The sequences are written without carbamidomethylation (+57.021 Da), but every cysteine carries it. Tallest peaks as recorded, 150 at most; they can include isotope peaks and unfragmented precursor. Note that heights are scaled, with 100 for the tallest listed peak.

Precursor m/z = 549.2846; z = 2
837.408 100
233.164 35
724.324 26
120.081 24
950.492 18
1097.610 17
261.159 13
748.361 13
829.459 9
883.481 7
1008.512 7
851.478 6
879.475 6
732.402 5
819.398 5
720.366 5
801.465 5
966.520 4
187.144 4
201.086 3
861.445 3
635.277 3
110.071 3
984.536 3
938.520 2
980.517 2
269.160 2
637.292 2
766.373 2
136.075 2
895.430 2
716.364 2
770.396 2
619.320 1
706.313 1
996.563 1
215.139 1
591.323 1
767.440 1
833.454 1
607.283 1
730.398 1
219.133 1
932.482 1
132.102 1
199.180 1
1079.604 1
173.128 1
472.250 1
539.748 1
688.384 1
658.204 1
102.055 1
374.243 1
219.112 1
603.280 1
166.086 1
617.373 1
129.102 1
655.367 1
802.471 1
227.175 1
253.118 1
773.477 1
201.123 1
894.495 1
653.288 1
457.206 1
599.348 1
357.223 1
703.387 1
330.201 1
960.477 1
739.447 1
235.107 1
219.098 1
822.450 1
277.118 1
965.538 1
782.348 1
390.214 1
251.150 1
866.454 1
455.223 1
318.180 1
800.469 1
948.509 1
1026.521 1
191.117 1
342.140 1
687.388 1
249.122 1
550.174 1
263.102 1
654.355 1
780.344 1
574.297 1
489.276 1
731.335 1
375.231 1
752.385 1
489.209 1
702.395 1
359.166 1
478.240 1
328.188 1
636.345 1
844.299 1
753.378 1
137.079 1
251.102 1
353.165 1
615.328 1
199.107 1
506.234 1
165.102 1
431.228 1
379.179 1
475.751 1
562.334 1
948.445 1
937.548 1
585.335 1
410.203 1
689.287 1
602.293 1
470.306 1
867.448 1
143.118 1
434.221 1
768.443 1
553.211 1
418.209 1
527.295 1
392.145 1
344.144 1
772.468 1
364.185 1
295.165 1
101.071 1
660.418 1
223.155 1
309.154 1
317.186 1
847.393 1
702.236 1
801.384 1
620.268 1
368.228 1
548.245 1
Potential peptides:
1. FLLSRDFEA | firm, 99%
Monoisotopic mass: 1096.5553 Da; Share of listed intensity explained: 67%; Bonds covered: 8 of 8; Protein match: C-type lectin domain family 11 member A (CLEC11A, Q9Y240); Residues: 188-196; Observed mass: 1096.555 Da
Labelled peaks:
219.098 → y2 +EA
637.292 → y5 +RDF
724.324 → y6 +S
837.408 → y7 +L
950.492 → y8 +L
475.751 → y8^2
261.159 → b2 +FL
374.243 → b3 +L
617.373 → b5 +SR
732.402 → b6 +D
879.475 → b7 +F
1008.512 → b8 +E
201.086 → y2-H2O
620.268 → y5-NH3
706.313 → y6-H2O
819.398 → y7-H2O
410.203 → y7-H2O^2
932.482 → y8-H2O
233.164 → a2
851.478 → a7
980.517 → a8
173.128 → int(LS-CO)
199.180 → int(LL-CO)
201.123 → int(LS)
227.175 → int(LL)
235.107 → int(DF-CO)
249.122 → int(FE-CO)
263.102 → int(DF)
277.118 → int(FE)
357.223 → int(LSR)
359.166 → int(SRD)
392.145 → int(DFE)
470.306 → int(LLSR)
472.250 → int(LSRD)
506.234 → int(SRDF)
548.245 → int(RDFE)
102.055 → imm. E
120.081 → imm. F

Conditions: Experimental condition: organism: Homo sapiens infected with Mycobacterium bovis BCG; strain: THP-1; material: macrophage-like cells (PMA-differentiated); treatment: infection with BCG-GFP; extract: HLA class I-bound peptides (W6/32 immunoprecipitation); fraction: pooled odd HPLC fractions. Which protease was used? None; the peptides were measured undigested. Measurements were performed with Orbitrap Fusion Lumos as the instrument.